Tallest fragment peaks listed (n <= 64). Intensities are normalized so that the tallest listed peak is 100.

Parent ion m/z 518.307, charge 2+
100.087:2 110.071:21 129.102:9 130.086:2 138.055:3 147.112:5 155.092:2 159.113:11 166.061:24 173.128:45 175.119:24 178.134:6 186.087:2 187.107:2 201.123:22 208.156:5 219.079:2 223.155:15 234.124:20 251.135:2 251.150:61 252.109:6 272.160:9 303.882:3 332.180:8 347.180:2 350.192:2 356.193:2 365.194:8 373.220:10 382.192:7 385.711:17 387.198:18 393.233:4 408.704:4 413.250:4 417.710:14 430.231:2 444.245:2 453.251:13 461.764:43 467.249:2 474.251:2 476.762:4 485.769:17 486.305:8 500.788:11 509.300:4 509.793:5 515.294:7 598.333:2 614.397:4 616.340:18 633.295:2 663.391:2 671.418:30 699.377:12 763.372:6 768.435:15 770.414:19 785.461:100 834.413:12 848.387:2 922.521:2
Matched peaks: 785.461 [y7], 251.150 [b2], 461.764 [y8++], 671.418 [y6], 175.119 [y1], 110.071 [immonium H], 223.155 [a2], 768.435 [y7-NH3], 453.251 [y8-NH3++], 373.220 [y3], 486.305 [y4], 365.194 [b3], 252.109 [internal HN], 509.793 [precursor-NH3++], 614.397 [y5], 413.250 [internal NGKL], 509.300 [precursor-H2O++], 393.233 [y7++], 347.180 [b3-H2O], 922.521 [y8], 663.391 [b6], 356.193 [y3-NH3]
Suggested sequence: LHNGKLPTR - 0.99
Molecular formula: C45H78N16O12; Monoisotopic mass: 1034.5985 Da; Bond coverage: 7 of 8; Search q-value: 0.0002; From protein: Basement membrane-specific heparan sulfate proteoglycan core protein (HSPG2, P98160); Taxon: Homo sapiens; Observed mass: 1034.599 Da
Likely co-fragmented peptide: SLAM[+15.9949]TKPDR (2+), giving 201.123 [b2], 272.160 [b3], 387.198 [y3], 515.294 [y4], 616.340 [y5], 763.372 [y6], 834.413 [y7]

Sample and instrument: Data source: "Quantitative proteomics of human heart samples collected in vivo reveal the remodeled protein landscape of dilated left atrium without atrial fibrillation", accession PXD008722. The sample is from Homo sapiens. Conditions of this sample: material: right atrium biopsy; clinical group: mitral valve regurgitation; fraction: 12. Enzyme used for proteolysis: trypsin. Acquisition: HCD on Q Exactive.